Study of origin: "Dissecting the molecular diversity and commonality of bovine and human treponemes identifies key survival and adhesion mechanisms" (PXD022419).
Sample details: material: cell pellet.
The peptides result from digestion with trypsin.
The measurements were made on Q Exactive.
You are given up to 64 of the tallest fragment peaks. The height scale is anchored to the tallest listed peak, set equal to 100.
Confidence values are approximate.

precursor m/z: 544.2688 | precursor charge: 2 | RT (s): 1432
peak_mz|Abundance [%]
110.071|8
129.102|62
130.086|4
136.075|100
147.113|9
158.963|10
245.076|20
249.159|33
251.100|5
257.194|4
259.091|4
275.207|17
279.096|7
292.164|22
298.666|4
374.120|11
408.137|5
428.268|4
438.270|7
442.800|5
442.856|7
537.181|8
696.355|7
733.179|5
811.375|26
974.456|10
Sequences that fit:
* IYDEEYKK 0.99
Molecular formula: C50H74N10O17; Theoretical neutral mass: 1086.5233 Da; Mass error: -0.3 ppm; Matched intensity: 86%; Bonds covered: 5 of 7; Precursor neutral mass: 1086.523 Da; Residues whose order the peaks leave open: I1-Y2
Ions assigned:
136.075	imm(Y)
129.102	y1-H2O
249.159	a2
811.375	y6
292.164	internal YK
245.076	internal DE
275.207	y2
374.120	internal DEE
147.113	y1
537.181	internal YDEE
696.355	y5
438.270	y3
279.096	internal YD
408.137	internal YDE
130.086	y1-NH3
259.091	internal EE
257.194	y2-H2O